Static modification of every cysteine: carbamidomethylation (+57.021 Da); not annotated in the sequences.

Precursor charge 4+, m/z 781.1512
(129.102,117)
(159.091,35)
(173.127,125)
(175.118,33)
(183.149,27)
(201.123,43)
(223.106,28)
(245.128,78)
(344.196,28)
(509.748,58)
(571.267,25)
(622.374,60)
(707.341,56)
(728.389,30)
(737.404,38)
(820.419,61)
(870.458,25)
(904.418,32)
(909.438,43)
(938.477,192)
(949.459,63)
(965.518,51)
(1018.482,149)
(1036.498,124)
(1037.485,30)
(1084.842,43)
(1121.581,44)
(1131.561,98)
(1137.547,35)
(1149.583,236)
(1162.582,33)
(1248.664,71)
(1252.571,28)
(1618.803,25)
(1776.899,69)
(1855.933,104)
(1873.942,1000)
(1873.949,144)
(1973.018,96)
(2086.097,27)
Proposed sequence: SYKPSGSIESLVPGTYYLVDIDDKYRR (prob. 0.99)
PTMs: none
Calculated mass: 3120.5768 Da
Mass error: -0.3 ppm
Intensity explained: 75%
Measured neutral mass: 3120.576 Da
Ions assigned: 175.12 [y1] | 622.37 [y4] | 737.40 [y5] | 965.52 [y7] | 728.39 [y11++] | 1618.80 [y12] | 1776.90 [y14] | 1873.94 [y15] | 1973.02 [y16] | 2086.10 [y17] | 707.34 [b7] | 820.42 [b8] | 949.46 [b9] | 1036.50 [b10] | 1149.58 [b11] | 1248.66 [b12] | 1162.58 [y9-NH3] | 1855.93 [y15-H2O] | 1018.48 [b10-H2O] | 509.75 [b10-H2O++] | 1131.56 [b11-H2O] | 223.11 [a2] | 1121.58 [a11] | 173.13 [internal-SI-CO] | 201.12 [internal-SI]

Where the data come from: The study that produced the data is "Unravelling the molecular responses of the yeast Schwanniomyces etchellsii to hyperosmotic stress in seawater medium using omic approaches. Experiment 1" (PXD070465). Conditions of this sample: organism: Schwanniomyces etchellsii; strain: CECT 11406; material: yeast cells. The protease here was trypsin. Instrument used: TripleTOF 6600+.